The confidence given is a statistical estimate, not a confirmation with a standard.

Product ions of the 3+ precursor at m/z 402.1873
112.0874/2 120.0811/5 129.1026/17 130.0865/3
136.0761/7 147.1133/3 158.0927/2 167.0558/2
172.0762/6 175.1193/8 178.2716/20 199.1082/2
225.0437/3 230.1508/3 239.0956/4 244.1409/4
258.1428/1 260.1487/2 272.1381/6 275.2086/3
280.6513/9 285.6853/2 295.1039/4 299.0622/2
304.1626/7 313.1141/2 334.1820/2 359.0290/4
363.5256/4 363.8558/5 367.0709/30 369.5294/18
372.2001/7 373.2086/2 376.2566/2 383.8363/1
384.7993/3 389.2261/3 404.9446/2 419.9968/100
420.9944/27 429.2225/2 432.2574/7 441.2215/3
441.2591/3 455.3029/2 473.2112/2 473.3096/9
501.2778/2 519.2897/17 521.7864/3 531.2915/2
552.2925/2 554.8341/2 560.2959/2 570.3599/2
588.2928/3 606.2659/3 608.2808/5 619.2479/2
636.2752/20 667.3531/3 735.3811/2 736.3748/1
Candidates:
#1 RSQS(ph)FSKER: almost certain
PTMs: phosphorylation on S4 | Chemical formula: C46H78N17O19P | Theoretical neutral mass: 1203.5398 Da | Precursor error: +0.3 ppm | Matched intensity: 21% | Neutral mass: 1203.540 Da | Order not fixed by the main ion series: R1-S2, S4-F5
Peak identities:
369.5294: precursor-H3PO4+++
519.2897: y4
175.1193: y1
304.1626: y2
432.2574: y3
372.2001: b3
120.0811: imm. F
244.1409: b2
588.2928: b5-H3PO4
441.2215: b4-H3PO4
373.2086: b3 13C
260.1487: y4++
112.0874: imm. R-NH3
501.2778: y4-H2O
735.3811: y6-H3PO4
158.0927: y1-NH3
736.3748: y6-H3PO4 13C

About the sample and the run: The study's record names Saccharomyces cerevisiae and Homo sapiens. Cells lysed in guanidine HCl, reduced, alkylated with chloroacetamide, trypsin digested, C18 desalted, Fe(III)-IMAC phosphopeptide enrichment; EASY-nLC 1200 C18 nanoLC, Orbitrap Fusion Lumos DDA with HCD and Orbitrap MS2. The sample: extract: phosphopeptides (Fe(III)-IMAC enrichment). Acquisition was done on Orbitrap Fusion Lumos.